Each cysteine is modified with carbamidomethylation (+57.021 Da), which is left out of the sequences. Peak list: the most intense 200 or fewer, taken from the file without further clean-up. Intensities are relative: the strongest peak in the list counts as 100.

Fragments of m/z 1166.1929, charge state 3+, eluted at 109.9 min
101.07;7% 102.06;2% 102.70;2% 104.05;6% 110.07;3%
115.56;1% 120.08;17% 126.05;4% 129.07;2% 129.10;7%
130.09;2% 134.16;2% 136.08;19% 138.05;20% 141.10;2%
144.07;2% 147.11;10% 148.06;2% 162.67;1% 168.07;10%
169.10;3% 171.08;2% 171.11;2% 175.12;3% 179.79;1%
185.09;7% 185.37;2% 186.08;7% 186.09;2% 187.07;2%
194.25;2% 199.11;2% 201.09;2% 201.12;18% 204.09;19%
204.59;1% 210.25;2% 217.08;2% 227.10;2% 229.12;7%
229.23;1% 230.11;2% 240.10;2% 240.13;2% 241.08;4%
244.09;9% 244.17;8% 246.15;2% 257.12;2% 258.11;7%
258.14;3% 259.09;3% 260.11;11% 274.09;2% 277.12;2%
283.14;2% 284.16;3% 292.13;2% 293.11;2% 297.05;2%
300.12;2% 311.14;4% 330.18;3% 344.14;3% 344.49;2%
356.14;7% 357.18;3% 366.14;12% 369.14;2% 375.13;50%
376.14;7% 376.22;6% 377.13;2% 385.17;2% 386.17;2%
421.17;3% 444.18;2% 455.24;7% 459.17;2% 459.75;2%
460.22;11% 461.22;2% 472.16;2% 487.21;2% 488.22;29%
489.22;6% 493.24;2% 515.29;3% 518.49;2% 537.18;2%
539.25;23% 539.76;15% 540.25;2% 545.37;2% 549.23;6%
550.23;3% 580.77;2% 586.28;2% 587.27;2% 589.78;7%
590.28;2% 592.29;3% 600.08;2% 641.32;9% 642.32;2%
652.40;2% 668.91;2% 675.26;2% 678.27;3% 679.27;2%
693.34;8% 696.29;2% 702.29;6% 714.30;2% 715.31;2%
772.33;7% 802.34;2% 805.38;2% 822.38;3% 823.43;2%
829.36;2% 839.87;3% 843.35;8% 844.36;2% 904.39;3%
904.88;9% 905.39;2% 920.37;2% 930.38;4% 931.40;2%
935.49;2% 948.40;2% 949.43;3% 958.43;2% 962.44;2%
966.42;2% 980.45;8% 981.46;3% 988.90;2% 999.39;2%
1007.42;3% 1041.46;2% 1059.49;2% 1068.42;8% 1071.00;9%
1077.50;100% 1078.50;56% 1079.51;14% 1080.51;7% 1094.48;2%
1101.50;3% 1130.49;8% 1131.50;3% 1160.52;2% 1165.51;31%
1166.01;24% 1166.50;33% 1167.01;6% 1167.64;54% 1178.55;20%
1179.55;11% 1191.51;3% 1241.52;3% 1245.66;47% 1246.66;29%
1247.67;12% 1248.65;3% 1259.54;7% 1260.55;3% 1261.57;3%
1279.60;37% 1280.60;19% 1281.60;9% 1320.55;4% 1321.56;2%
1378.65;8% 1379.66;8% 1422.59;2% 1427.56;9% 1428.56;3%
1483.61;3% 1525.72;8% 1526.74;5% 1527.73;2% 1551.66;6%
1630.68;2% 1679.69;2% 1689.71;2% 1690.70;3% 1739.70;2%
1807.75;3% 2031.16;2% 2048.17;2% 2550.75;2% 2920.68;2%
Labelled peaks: 147.11 -> y1; 376.22 -> y3; 592.29 -> y5; 693.34 -> y6; 822.38 -> y7; 980.45 -> y9; 1077.50 -> y10; 539.25 -> y10 2+; 1178.55 -> y11; 589.78 -> y11 2+; 1279.60 -> y12; 1378.65 -> y13; 1525.72 -> y14; 260.11 -> b2; 375.13 -> b3; 488.22 -> b4; 714.30 -> b6; 843.35 -> b7; 930.38 -> b8; 1130.49 -> b10; 1259.54 -> b11; 1807.75 -> b15; 129.10 -> y1-H2O; 130.09 -> y1-NH3; 258.14 -> y2-NH3; 962.44 -> y9-H2O; 1059.49 -> y10-H2O; 580.77 -> y11-H2O 2+; 460.22 -> a4; 171.11 -> TP-CO internal; 199.11 -> TP internal; 201.12 -> SL internal; 217.08 -> ES internal; 227.10 -> PE internal; 229.12 -> DL internal; 230.11 -> TQ internal; 240.10 -> QE-H2O internal; 241.08 -> EE-H2O internal; 244.09 -> QD internal; 257.12 -> QQ internal; 258.11 -> QE internal; 259.09 -> EE internal; 283.14 -> YF-CO internal; 292.13 -> YQ internal; 293.11 -> EY internal; 311.14 -> YF internal; 356.14 -> PEE internal; 357.18 -> QDL internal; 385.17 -> PGTE internal; 386.17 -> QQE internal; 421.17 -> EYQ internal; 549.23 -> EYQQ internal; 101.07 -> imm(Q); 102.06 -> imm(E); 104.05 -> imm(M); 120.08 -> imm(F); 136.08 -> imm(Y); 376.14 -> b3 isotope; 461.22 -> a4 isotope; 489.22 -> b4 isotope; 539.76 -> y10 2+ isotope; 550.23 -> EYQQ internal isotope; 590.28 -> y11 2+ isotope; 715.31 -> b6 isotope; 981.46 -> y9 isotope; 1078.50 -> y10 isotope; 1079.51 -> y10 2nd isotope; 1080.51 -> y10 3rd isotope; 1131.50 -> b10 isotope; 1179.55 -> y11 isotope; 1260.55 -> b11 isotope; 1280.60 -> y12 isotope; 1379.66 -> y13 isotope
Peptide matches:
- MQDLPEESSLEYQQEYFVTTPGTETSETQK selected as M+1 (confidence 0.90)
Mods: none; Molecular formula: C150H227N35O59S; Calculated mass: 3494.5559 Da; Share of listed intensity explained: 53%; Cleavages seen: 20 of 29; Protein's organism: Homo sapiens

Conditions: Source species: Homo sapiens. Sample conditions: method: strong cation exchange fractionation; extract: strong cation exchange peptide fraction; fraction: SCX fraction 2. Enzyme: trypsin. Which fragmentation method? HCD.